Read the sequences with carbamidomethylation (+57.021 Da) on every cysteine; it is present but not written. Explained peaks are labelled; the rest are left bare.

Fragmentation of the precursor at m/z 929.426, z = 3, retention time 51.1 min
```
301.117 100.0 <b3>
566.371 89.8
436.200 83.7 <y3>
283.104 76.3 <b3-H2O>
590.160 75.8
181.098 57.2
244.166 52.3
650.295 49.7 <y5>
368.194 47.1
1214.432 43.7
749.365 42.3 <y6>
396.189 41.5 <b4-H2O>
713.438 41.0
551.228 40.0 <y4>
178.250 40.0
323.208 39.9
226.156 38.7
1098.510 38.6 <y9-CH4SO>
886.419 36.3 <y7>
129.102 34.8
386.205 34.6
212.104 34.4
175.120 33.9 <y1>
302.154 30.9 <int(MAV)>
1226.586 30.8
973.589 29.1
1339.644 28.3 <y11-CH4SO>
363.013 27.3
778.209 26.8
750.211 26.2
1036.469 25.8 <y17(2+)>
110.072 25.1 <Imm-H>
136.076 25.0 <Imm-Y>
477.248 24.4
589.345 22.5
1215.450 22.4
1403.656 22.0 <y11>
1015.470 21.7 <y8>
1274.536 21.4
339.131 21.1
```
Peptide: EGNIMAVMATAMYLQM(+15.99)EHVVDTCR (confidence 0.80); or EGNIMAVM(+15.99)ATAMYLQMEHVVDTCR (confidence 0.05); or something unlisted (confidence 0.15)
Too few site-determining ions to place the modification firmly.
From protein: B-cell lymphoma 6 protein (BCL6, P41182)
Position in protein: 99-122
Species: Homo sapiens

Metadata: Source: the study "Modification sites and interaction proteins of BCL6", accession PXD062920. Organism of origin: Homo sapiens. Experimental condition: material: BCL6 immunocomplex gel band; extract: BCL6 immunoprecipitation, in-gel trypsin digest; treatment: bait: BCL6. The sample was digested using trypsin. Mass spectrometer: Orbitrap Fusion Lumos. Fragmentation method: HCD.